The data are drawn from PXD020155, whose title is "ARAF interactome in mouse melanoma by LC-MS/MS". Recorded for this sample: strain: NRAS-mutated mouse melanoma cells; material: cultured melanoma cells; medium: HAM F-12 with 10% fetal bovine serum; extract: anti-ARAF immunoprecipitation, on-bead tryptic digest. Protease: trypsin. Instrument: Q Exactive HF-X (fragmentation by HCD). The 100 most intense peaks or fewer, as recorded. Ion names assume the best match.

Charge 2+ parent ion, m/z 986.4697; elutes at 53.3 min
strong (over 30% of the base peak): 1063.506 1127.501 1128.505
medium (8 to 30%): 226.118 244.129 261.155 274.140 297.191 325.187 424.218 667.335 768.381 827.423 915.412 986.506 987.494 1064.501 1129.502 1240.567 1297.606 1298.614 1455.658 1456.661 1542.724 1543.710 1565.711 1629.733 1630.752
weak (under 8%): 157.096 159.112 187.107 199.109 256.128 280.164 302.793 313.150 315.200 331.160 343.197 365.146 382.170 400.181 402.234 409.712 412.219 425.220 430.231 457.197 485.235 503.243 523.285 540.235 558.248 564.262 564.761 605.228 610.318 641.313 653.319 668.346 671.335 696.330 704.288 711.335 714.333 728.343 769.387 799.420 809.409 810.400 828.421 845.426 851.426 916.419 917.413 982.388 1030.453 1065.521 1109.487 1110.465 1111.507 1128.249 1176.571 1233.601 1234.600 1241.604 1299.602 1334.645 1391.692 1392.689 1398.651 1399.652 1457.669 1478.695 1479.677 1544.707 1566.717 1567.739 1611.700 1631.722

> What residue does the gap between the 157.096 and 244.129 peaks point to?
The two peaks differ by 87.033; this matches serine (S), residue mass 87.032.

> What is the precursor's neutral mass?
Subtract 1.00728 from the m/z and multiply the result by 2: 1970.925 Da.

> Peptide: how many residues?
Residue count: 20.

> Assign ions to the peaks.
b2 at 157.096 | internal-VS-CO at 159.112 | internal-VS at 187.107 | b3-H2O at 226.118 | b3 at 244.129 | internal-SVS-H2O at 256.128 | y2 at 261.155 | internal-SVS at 274.140 | a4 at 315.200 | b4-H2O at 325.187 | internal-VSSG at 331.160 | b4 at 343.197 | a5 at 402.234 | b5-H2O at 412.219 | y3 at 424.218 | y3 isotope at 425.220 | b5 at 430.231 | y4 at 523.285 | y10++ at 564.262 | y10++ isotope at 564.761 | y5 at 610.318 | y6 at 667.335 | b9-H2O at 714.333 | y14++ at 728.343 | y7 at 768.381 | y7 isotope at 769.387 | b10-H2O at 827.423 | b10-H2O isotope at 828.421 | b10 at 845.426 | y8-CH4SO at 851.426 | y8 at 915.412 | y8 isotope at 916.419 | y9 at 1030.453 | y10-CH4SO at 1063.506 | y10-CH4SO isotope at 1064.501 | y10-H2O at 1109.487 | y10-NH3 at 1110.465 | y10 at 1127.501 | y10 isotope at 1128.505 | y10 2nd isotope at 1129.502 | y12-CH4SO at 1233.601 | y12-CH4SO isotope at 1234.600 | y11 at 1240.567 | b14-CH4SO at 1241.604 | y12 at 1297.606 | b15-CH4SO at 1298.614 | y13-CH4SO at 1334.645 | y13 at 1398.651 | y13 isotope at 1399.652 | y14 at 1455.658 | y14 isotope at 1456.661 | y14 2nd isotope at 1457.669 | y15 at 1542.724 | y16-H2O at 1611.700 | y16 at 1629.733

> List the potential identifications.
GVSVSSGTGLPDM[Oxidation]TGSVYNK, probability 99%

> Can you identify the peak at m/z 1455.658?
m/z 1455.658 represents y14, namely the last 14 residues (GTGLPDMTGSVYNK), charge 1+.

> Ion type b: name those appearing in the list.
b2, b3, b4, b5 and b10.

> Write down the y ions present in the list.
y2, y3, y4, y5, y6, y7, y8, y9, y10, y11, y12, y13, y14, y15 and y16.